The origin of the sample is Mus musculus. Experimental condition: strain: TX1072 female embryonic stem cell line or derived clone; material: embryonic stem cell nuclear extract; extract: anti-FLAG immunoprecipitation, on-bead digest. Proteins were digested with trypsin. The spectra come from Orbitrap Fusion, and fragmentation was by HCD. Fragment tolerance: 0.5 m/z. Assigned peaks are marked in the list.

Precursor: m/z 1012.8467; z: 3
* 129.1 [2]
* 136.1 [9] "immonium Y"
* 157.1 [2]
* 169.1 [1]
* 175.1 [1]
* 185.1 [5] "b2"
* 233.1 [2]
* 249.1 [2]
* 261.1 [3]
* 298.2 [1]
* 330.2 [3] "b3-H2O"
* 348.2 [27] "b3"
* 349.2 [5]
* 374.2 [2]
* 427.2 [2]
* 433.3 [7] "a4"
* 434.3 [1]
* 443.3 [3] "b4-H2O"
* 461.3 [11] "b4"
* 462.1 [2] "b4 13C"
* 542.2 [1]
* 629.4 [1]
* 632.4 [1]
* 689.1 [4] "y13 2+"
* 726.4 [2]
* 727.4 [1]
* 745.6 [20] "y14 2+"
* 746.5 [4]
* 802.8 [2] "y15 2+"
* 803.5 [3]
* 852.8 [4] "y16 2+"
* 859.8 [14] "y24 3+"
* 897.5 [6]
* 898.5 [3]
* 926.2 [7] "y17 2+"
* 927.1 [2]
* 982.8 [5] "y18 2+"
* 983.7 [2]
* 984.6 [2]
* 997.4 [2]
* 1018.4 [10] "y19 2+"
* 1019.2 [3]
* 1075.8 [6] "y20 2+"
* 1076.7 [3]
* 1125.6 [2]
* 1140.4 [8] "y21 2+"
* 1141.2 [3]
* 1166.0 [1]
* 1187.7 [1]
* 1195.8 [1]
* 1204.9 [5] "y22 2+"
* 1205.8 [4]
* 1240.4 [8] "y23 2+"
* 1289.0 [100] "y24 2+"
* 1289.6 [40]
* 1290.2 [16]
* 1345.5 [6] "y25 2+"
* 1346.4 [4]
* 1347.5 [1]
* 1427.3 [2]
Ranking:
  SPYLPAEEDALFVDLPGGPRGQQAQPQR (very high)
Modified residues: none; Chemical formula: C134H206N38O43; Matched intensity: 66%; Cleavages seen: 14 of 27; Protein's organism: Mus musculus; Order not fixed by the main ion series: S1-P2, P16-R28